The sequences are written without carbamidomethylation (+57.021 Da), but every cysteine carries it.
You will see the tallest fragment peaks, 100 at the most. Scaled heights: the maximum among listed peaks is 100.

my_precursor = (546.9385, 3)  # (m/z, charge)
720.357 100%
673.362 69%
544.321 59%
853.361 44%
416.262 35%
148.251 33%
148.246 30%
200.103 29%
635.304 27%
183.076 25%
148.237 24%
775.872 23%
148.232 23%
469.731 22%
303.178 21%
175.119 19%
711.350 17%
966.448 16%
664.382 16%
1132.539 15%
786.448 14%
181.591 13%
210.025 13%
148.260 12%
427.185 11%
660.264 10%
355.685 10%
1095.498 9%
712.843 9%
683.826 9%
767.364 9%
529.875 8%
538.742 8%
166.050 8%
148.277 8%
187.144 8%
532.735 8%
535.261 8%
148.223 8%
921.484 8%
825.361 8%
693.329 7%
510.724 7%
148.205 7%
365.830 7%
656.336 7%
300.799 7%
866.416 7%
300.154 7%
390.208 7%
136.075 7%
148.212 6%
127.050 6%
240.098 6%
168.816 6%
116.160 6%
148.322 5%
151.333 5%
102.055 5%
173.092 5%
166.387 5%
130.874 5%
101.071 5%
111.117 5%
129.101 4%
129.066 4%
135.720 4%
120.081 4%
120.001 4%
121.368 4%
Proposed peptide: AQGIHEGCIEQIQR (very high)
Modifications: only the fixed ones
Mass error: -0.4 ppm
Matched intensity: 56%
Backbone bonds with an ion: 10 of 13
Stretches of unproven order: A1-Q2, G3-I4, E6-G7
Ions assigned: y1 at 175.12; y2 at 303.18; y3 at 416.26; y4 at 544.32; y5 at 673.36; y6 at 786.45; y9 at 1132.54; y10^2 at 635.30; y12^2 at 720.36; b2 at 200.10; b7 at 693.33; b8 at 853.36; b8^2 at 427.19; b9 at 966.45; b10 at 1095.50; y5-NH3 at 656.34; y12-H2O^2 at 711.35; y13-NH3^2 at 775.87; b2-NH3 at 183.08; b3-NH3 at 240.10; immonium Q at 101.07; immonium E at 102.06

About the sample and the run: Proteolysis was carried out with trypsin. The data come from Orbitrap Eclipse.